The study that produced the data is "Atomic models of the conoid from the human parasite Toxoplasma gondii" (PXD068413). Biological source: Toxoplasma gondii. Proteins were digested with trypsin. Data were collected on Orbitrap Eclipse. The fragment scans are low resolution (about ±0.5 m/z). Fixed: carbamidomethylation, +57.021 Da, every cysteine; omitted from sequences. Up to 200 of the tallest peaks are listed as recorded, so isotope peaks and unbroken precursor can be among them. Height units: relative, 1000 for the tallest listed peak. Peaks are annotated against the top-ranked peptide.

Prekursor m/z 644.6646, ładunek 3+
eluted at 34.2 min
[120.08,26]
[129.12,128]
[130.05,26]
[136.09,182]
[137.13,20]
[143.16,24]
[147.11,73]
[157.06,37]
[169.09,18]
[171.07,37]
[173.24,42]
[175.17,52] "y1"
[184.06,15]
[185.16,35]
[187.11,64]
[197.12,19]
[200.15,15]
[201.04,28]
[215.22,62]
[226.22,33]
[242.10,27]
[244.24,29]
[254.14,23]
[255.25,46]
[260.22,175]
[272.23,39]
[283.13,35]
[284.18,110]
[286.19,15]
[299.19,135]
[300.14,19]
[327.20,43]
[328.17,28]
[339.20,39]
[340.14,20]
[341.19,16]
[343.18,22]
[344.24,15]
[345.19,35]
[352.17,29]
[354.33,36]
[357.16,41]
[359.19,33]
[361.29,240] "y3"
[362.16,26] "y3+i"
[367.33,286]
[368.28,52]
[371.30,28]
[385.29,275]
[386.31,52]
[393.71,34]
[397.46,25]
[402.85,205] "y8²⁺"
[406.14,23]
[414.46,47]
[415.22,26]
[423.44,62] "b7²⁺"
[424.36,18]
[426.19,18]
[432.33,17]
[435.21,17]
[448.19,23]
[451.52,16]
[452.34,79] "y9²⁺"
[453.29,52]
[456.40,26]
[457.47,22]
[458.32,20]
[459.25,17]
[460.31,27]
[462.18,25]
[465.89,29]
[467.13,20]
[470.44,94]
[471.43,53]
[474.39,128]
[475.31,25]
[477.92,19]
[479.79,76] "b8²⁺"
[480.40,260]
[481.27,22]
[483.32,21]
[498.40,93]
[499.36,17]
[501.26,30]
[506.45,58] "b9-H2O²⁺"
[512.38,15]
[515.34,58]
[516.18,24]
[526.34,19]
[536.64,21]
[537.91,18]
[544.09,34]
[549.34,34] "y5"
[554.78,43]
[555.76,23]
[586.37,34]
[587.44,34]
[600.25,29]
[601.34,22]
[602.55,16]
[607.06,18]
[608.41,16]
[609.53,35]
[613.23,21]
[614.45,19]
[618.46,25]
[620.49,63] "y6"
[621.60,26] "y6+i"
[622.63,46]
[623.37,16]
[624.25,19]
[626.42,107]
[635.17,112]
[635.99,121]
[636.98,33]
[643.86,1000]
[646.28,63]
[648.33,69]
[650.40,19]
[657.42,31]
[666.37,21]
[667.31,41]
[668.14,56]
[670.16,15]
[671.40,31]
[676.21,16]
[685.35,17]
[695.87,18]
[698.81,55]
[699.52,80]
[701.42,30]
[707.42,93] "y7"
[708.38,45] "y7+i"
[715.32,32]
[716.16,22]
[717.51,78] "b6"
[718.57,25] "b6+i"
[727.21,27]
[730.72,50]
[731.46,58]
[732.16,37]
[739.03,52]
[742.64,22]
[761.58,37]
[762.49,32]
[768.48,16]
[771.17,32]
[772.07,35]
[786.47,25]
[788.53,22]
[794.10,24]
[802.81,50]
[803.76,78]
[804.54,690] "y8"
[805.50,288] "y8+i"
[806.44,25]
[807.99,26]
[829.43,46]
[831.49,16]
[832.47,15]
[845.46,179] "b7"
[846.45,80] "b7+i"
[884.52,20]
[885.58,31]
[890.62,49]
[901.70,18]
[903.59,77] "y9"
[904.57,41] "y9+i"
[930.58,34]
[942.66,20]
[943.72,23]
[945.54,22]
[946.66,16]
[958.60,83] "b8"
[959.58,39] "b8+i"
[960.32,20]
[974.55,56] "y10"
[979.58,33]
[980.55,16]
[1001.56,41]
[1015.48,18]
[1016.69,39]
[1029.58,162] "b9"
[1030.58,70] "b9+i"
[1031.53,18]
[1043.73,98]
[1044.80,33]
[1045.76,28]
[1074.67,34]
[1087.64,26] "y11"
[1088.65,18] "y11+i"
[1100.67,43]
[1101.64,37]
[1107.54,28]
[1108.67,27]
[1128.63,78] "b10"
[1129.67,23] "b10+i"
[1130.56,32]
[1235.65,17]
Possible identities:
#1 TRQESDQLAVPSATSVSR (0.99)
Modifications: none | Formula: C78H134N26O31 | Calculated monoisotopic mass: 1930.9708 Da | Precursor mass error: +0.6 ppm | Explained intensity: 28% | Cleavages seen: 10 of 17 | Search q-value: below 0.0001 | Precursor neutral mass: 1930.972 Da